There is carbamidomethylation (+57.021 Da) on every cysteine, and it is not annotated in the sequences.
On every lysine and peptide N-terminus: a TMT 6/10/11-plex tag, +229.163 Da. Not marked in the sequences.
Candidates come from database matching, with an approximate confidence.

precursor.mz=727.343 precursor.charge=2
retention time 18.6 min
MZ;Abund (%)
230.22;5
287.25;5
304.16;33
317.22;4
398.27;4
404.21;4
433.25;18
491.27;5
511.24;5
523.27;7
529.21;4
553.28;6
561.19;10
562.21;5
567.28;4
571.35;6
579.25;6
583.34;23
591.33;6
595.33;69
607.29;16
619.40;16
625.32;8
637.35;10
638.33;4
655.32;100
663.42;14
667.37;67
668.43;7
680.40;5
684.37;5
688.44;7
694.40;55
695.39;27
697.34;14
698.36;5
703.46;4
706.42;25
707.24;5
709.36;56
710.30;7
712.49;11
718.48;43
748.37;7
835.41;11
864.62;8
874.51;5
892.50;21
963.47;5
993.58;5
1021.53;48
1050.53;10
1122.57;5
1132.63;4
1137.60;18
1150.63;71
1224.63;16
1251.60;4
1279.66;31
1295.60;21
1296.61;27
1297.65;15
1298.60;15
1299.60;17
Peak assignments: y2 +ER (304.16), y3 +E (433.25), y5 +WE (748.37), y6 +S (835.41), y7 +Q (963.47), y8 +S (1050.53), y9 +S (1137.60), b1 +S (317.22), b2 +S (404.21), b3 +S (491.27), b4 +Q (619.40), b5 +S (706.42), b6 +W (892.50), b7 +E (1021.53), b8 +E (1150.63), b9 +E (1279.66), y2-NH3 (287.25), b5-H2O (688.44), b6-H2O (874.51), b8-H2O (1132.63), a4 (591.33), a7 (993.58), a8 (1122.57), a9 (1251.60), precursor-H2O++ (718.48), b5 isotope (707.24)
Peptide call: SSSQSWEEER
Est. probability: 0.99
Mods: only the fixed ones; Formula: C57[13C]4H93N16[15N]O24; Calculated monoisotopic mass: 1452.6684 Da; Bond coverage: 9 of 9; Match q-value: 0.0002; Protein: Microtubule organization protein AKNA (AKNA, Q7Z591); Organism: Homo sapiens; Precursor neutral mass: 1452.671 Da

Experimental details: The sample comes from Homo sapiens. Experimental condition: run type: fraction series; strain: Jurkat; material: cells; health: T-cell acute lymphoblastic leukemia cell line; time: 4 hours; tmt channels: vehicle (DMSO) x3, ALV1 1 µM, ALV2 1 µM; fraction: 17. Enzyme: trypsin. Fragmentation was carried out by CID, with Orbitrap Fusion Lumos as the instrument. Low-resolution MS/MS; allow 0.5 m/z on fragment masses.